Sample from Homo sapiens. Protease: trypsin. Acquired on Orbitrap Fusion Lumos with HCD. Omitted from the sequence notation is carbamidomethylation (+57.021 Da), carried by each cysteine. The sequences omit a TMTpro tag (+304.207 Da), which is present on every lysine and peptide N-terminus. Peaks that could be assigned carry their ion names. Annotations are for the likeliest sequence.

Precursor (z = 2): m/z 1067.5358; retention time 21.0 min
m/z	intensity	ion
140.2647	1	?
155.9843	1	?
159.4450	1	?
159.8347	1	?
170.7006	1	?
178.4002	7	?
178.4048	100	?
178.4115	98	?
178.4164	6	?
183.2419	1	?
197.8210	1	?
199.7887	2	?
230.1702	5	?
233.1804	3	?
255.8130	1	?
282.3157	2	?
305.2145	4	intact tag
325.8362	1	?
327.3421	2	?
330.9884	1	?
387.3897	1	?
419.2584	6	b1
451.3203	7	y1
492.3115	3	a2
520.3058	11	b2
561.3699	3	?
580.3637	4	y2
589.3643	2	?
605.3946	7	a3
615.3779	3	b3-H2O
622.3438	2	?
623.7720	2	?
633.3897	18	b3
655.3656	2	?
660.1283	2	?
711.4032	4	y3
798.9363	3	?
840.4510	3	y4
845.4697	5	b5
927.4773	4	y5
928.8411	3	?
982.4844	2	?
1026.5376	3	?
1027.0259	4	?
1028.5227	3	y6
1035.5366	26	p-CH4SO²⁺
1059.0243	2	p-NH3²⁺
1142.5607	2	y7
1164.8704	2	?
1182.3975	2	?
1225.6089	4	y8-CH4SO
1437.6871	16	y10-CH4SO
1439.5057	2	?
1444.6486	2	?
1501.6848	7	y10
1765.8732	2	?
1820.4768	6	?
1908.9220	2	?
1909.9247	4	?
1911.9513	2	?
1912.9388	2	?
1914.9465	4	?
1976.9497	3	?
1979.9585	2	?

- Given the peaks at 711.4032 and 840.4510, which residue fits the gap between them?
  They sit 129.0478 apart, and that matches glutamate (E) (residue mass 129.0426).

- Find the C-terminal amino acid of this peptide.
  K = lysine.

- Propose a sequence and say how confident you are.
  NTLPDM(+15.99)NTSEMEK
Match probability: 99%
Could also be: nothing close

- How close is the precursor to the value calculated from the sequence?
  The computed m/z is 1067.5362; the error is therefore -0.4 ppm.

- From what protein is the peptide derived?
  TBC1 domain family member 4 (TBC1D4, O60343), residues 1146 to 1158.